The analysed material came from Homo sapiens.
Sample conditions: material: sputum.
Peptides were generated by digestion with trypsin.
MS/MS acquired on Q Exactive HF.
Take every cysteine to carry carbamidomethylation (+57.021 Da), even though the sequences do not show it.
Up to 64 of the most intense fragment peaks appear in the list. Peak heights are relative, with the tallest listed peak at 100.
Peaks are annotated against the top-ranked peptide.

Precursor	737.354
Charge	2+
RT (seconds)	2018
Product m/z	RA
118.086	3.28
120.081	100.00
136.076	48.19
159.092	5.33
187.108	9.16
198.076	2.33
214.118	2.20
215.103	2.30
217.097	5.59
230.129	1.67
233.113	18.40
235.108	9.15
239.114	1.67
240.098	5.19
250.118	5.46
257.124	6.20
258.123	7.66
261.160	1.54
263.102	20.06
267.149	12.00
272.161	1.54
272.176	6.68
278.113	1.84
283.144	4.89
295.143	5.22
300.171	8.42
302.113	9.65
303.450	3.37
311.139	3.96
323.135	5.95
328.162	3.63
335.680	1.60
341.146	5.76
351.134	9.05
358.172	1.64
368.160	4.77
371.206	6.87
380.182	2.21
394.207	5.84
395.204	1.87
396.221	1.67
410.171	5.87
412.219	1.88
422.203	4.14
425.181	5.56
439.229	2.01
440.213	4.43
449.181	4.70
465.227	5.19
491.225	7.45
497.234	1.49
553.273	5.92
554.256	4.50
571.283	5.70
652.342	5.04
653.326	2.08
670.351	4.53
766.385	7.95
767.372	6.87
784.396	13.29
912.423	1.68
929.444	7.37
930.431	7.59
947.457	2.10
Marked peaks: 118.086 (y1 +V) | 233.113 (y2 +D) | 380.182 (y3 +F) | 257.124 (b2 +QQ) | 358.172 (b3 +T) | 571.283 (b6 +VGG) | 670.351 (b7 +V) | 784.396 (b8 +N) | 947.457 (b9 +Y) | 215.103 (y2-H2O) | 239.114 (b2-H2O) | 240.098 (b2-NH3) | 341.146 (b3-NH3) | 439.229 (b4-H2O) | 440.213 (b4-NH3) | 497.234 (b5-NH3) | 553.273 (b6-H2O) | 554.256 (b6-NH3) | 652.342 (b7-H2O) | 653.326 (b7-NH3) | 766.385 (b8-H2O) | 767.372 (b8-NH3) | 929.444 (b9-H2O) | 930.431 (b9-NH3) | 214.118 (internal VN) | 235.108 (internal FD-CO) | 250.118 (internal NY-CO) | 263.102 (internal FD) | 267.149 (internal FF-CO) | 278.113 (internal NY) | 283.144 (internal YF-CO) | 295.143 (internal FF) | 311.139 (internal YF) | 328.162 (internal GGVN) | 410.171 (internal FFD) | 425.181 (internal NYF) | 120.081 (Imm-F) | 136.076 (Imm-Y)
Likeliest peptide: QQTVGGVNYFFDV
Est. probability: 0.99
Theoretical neutral mass: 1472.6936 Da | Precursor neutral mass: 1472.693 Da | Order not fixed by the main ion series: V4-G6